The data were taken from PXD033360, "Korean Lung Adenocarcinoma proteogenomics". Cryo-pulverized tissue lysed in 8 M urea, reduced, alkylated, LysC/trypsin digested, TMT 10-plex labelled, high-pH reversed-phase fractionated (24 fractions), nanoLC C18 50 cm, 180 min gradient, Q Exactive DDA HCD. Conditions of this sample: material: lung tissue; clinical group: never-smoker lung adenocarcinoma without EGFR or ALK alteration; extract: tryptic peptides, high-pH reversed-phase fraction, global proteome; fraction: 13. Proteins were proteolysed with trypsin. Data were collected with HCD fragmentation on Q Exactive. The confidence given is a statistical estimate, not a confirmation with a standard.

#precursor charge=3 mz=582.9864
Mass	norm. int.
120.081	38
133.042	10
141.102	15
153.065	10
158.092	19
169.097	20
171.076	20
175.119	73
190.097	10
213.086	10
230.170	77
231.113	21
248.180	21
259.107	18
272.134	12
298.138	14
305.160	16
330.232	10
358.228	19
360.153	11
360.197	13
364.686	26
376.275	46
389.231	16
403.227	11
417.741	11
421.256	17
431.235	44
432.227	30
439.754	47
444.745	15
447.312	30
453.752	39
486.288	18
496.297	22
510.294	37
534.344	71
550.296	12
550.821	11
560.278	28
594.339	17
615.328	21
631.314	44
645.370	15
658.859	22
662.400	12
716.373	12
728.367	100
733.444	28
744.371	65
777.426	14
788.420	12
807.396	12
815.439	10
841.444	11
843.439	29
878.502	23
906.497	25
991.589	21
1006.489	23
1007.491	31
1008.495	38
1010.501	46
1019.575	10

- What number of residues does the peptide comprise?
  Peptide length = 14 residues.

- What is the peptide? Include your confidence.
  (+229.16)-RFQGSTLPAEAANR - 99%

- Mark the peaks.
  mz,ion
120.081,imm F
158.092,y1-NH3
175.119,y1
230.170,tag ion
272.134,y2-NH3
298.138,int PAE
360.197,y3
364.686,y7++
403.227,b5++
431.235,y4
444.745,b6-H2O++
453.752,b6++
510.294,b7++
560.278,y5
594.339,b9++
631.314,y6
658.859,b10++
728.367,y7
788.420,b5-NH3
841.444,y8
878.502,a6
906.497,b6
991.589,a7
1019.575,b7
Looks chimeric with: (+229.16)-QQEEVFR/2 at m/z 582.81, with y3 421.256, b2 486.288, y4 550.296, b3 615.328, b4 744.371, y6 807.396, b5 843.439